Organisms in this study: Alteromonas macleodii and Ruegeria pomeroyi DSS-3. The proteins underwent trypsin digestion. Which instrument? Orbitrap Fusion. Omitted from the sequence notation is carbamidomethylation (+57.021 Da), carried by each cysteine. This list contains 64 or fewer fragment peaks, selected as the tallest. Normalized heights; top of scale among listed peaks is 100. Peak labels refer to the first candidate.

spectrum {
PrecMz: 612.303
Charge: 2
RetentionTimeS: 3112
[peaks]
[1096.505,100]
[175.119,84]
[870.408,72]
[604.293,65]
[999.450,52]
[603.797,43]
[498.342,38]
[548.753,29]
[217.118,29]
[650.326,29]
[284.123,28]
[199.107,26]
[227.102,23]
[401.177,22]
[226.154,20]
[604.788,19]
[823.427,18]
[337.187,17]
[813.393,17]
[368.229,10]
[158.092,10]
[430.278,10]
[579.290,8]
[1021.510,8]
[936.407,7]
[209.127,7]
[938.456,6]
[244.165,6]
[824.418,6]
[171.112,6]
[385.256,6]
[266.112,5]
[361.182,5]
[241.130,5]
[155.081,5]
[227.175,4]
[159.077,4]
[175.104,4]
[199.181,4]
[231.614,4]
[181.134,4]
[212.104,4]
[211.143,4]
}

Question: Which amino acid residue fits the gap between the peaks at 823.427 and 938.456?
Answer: Delta = 115.029; match: aspartate (D) (residue mass 115.027).

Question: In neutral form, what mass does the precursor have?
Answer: 1222.591 Da, which is the difference m/z − 1.00728 multiplied by 2.

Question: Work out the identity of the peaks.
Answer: 175.12 is y1, 430.28 is y4, 823.43 is y7, 938.46 is y8, 401.18 is b3, 936.41 is b8, 158.09 is y1-NH3, 603.80 is p-NH3 2+

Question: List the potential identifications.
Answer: {"REDYTEAALR": "high, 99%"}
Likely co-fragmented peptide: KPEGYAFAGER, 2+, precursor 612.81. Ions: 226.15 is b2, 361.18 is y3, 579.29 is y5, 650.33 is y6, 813.39 is y7, 870.41 is y8, 999.45 is y9, 1096.51 is y10